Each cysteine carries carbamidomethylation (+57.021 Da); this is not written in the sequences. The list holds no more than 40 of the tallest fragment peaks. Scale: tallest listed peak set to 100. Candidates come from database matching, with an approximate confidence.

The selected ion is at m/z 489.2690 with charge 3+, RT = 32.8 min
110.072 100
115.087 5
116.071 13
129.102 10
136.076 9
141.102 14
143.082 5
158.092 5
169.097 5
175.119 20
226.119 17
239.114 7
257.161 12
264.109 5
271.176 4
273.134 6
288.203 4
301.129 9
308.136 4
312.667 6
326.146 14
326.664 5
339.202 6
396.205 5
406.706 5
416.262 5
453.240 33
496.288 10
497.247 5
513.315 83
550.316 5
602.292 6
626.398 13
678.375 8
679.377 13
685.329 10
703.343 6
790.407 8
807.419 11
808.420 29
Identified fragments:
ion	m/z
y1	175.119
y2	288.203
y3	416.262
y4	513.315
y4(2+)	257.161
y5	626.398
b3	326.146
b5	602.292
b6	703.343
y1-NH3	158.092
y2-NH3	271.176
y4-NH3	496.288
b3-H2O	308.136
b6-H2O	685.329
int. PQ	226.119
int. TH	239.114
int. HY-CO	273.134
int. HY	301.129
int. LPQ	339.202
imm(H)	110.072
imm(Y)	136.076
Top candidate: STHYLTHLPQIR (99%)
Modified residues: none; Monoisotopic mass: 1464.7837 Da; Explained intensity: 65%; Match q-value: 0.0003; Measured neutral mass: 1464.785 Da; Residues the ladder does not order: S1-H3, Y4-L5

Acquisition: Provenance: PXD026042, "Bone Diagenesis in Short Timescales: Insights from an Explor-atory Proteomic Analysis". The sample derives from Rattus rattus. Recorded for this sample: material: limb bone; extract: acid-insoluble guanidine hydrochloride extract. Peptides were generated by digestion with trypsin. The peptides were measured on Q Exactive HF.